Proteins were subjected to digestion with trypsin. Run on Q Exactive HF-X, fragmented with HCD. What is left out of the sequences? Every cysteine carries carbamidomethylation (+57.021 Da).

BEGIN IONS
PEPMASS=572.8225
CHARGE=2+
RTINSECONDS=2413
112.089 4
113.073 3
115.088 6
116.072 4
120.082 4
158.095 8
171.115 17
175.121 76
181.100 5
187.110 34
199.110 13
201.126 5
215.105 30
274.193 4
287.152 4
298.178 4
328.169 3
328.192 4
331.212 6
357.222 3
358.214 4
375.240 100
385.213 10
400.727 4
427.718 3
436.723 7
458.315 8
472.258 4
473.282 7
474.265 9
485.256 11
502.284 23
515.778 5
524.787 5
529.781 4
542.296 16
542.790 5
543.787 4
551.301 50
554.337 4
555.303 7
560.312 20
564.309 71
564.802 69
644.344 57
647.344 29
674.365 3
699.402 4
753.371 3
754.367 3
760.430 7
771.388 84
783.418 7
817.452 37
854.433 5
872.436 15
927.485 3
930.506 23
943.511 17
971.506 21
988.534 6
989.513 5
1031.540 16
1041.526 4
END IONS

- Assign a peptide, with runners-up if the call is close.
  DVIGISPTGTGK
Estimated confidence: confident, 99%

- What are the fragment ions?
  m/z 564.309: precursor-17(2+)
m/z 817.452: y(9)
m/z 187.110: a(2)
m/z 215.105: b(2)
m/z 647.344: y(7)
m/z 560.312: y(6)
m/z 542.296: y(6)-18
m/z 385.213: b(4)
m/z 760.430: y(8)
m/z 298.178: internal-ISP
m/z 328.192: b(3)

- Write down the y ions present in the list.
  y6, y7, y8 and y9.

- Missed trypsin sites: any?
  It has none.

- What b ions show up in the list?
  b2, b3 and b4.

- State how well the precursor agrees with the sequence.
  The mass error is +14.7 ppm, as the calculated m/z is 572.8141.